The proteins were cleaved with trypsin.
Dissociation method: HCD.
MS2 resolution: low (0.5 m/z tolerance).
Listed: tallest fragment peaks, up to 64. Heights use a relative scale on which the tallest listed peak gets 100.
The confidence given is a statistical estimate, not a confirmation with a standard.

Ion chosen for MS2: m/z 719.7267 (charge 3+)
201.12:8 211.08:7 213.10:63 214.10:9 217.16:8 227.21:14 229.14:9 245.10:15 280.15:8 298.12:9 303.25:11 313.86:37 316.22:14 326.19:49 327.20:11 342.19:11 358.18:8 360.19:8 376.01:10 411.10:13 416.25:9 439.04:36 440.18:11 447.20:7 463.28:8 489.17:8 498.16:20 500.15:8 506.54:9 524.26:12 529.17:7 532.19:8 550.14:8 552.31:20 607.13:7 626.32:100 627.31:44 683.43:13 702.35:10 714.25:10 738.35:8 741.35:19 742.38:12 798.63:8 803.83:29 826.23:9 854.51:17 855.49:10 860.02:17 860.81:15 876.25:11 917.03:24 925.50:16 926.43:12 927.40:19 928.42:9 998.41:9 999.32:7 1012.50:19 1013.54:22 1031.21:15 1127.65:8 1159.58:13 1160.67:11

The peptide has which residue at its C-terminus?
Lysine [K].

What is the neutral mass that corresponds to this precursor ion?
By the relation M = (m/z − 1.00728) × 3, M is 2156.158 Da.

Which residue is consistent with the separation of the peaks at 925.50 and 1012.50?
The gap equals 87.00 and corresponds to serine (S), which has a residue mass of 87.03.

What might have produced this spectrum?
PDILLMDEAFSALDPLIRK
Match confidence: confident

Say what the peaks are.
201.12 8 ?
211.08 7 ?
213.10 63 b2
214.10 9 ?
217.16 8 ?
227.21 14 ?
229.14 9 ?
245.10 15 ?
280.15 8 ?
298.12 9 a3
303.25 11 y2
313.86 37 y5++
316.22 14 ?
326.19 49 b3
327.20 11 ?
342.19 11 ?
358.18 8 ?
360.19 8 ?
376.01 10 ?
411.10 13 y11+++ or a4
416.25 9 y3
439.04 36 b4
440.18 11 b4 M+1
447.20 7 ?
463.28 8 y8++
489.17 8 ?
498.16 20 ?
500.15 8 b9++
506.54 9 ?
524.26 12 a5
529.17 7 y4
532.19 8 ?
550.14 8 ?
552.31 20 b5
607.13 7 ?
626.32 100 y5
627.31 44 y5 M+1
683.43 13 b6
702.35 10 ?
714.25 10 ?
738.35 8 y13++
741.35 19 y6
742.38 12 ?
798.63 8 ?
803.83 29 y14++
826.23 9 ?
854.51 17 y7
855.49 10 y7 M+1
860.02 17 y15++
860.81 15 ?
876.25 11 ?
917.03 24 ?
925.50 16 y8
926.43 12 ?
927.40 19 b8
928.42 9 b8 M+1
998.41 9 b9
999.32 7 b9 M+1
1012.50 19 y9
1013.54 22 ?
1031.21 15 ?
1127.65 8 ?
1159.58 13 y10
1160.67 11 y10 M+1